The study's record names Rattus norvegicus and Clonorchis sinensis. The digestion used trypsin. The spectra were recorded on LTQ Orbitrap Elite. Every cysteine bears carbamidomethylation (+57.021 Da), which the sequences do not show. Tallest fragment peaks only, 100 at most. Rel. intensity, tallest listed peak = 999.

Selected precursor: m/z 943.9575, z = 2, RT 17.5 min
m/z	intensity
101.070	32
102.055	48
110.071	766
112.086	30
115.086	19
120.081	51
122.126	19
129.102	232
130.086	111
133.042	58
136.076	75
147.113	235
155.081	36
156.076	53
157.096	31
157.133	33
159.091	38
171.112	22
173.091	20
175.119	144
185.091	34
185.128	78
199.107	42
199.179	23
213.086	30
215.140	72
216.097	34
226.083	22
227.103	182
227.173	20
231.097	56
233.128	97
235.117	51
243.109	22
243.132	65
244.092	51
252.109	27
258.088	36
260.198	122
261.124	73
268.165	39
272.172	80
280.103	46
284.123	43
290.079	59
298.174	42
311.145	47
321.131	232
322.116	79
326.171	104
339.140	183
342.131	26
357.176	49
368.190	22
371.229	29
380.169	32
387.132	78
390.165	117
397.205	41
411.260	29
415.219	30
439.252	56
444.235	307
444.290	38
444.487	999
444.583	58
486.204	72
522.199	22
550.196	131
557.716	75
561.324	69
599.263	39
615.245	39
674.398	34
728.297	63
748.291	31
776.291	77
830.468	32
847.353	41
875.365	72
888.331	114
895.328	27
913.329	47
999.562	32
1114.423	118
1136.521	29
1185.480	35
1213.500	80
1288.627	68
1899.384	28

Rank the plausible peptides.
* SNHPYECPEVIATEIK 99%

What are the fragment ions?
m/z 102.06: imm. E
m/z 110.07: imm. H
m/z 129.10: y1-H2O
m/z 130.09: y1-NH3
m/z 133.04: imm. C(cam)
m/z 136.08: imm. Y
m/z 147.11: y1
m/z 260.20: y2
m/z 311.15: a3
m/z 321.13: b3-H2O
m/z 322.12: b3-NH3
m/z 326.17: int(PEV)
m/z 339.14: b3
m/z 371.23: y3-H2O
m/z 387.13: int(ECP)
m/z 390.17: int(PYE)
m/z 415.22: int(IATE)
m/z 439.25: int(PEVI)
m/z 486.20: int(CPEV)
m/z 550.20: int(PYEC)
m/z 557.72: b9^2+
m/z 561.32: y5
m/z 599.26: b5
m/z 674.40: y6
m/z 728.30: b6
m/z 776.29: int(PYECPE)
m/z 888.33: b7
m/z 999.56: y9
m/z 1114.42: b9
m/z 1213.50: b10
m/z 1288.63: y11